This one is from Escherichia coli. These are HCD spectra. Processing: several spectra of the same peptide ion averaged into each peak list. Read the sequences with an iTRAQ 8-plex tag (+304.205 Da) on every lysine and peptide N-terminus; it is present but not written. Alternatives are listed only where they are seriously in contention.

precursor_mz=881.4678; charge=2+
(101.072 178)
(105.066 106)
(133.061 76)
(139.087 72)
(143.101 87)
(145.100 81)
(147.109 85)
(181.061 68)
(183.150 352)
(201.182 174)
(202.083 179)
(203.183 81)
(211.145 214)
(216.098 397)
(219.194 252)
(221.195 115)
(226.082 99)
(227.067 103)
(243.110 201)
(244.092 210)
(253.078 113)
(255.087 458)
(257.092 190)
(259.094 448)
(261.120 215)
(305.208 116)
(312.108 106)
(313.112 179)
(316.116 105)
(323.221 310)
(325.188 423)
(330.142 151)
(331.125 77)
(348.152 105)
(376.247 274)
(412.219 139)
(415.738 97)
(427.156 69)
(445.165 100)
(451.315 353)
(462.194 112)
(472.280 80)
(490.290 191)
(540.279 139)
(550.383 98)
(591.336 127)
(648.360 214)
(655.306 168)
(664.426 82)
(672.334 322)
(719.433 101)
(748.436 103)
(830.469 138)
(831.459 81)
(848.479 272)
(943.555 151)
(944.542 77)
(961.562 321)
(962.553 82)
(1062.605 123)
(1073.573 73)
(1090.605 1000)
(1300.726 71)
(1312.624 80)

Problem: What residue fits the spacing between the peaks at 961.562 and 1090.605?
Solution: That is a gap of 129.043, so it matches glutamate (E) (residue mass 129.043).

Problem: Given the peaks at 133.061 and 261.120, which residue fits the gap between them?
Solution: Gap: 128.059 | Match: glutamine (Q) | Residue mass: 128.059

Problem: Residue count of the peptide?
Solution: 14 residues in total.

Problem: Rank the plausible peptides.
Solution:
#1 ANTGVTLEPINSQN - almost certain

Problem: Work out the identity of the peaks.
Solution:
1090.605: b8
325.188: internal PIN
216.098: internal NT
183.150: internal PI-CO
672.334: y6
961.562: b7
376.247: b1
848.479: b6
261.120: y2
648.360: b4
211.145: internal PI
244.092: y2-NH3
243.110: y2-H2O
490.290: b2
202.083: internal NS
101.072: immonium Q
655.306: y6-NH3
330.142: y3-H2O
943.555: b7-H2O
540.279: internal PINSQ
412.219: internal PINS
830.469: b6-H2O
591.336: b3
1062.605: a8
305.208: intact tag
462.194: y4
348.152: y3
445.165: y4-NH3
962.553: b7+i
831.459: b6-NH3
472.280: b2-H2O
944.542: b7-NH3
331.125: y3-NH3
133.061: y1
1073.573: b8-NH3
1300.726: b10

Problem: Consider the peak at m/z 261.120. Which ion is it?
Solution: The peak at m/z 261.120 is the ion y2, which here means the last 2 residues (QN), charge 1+.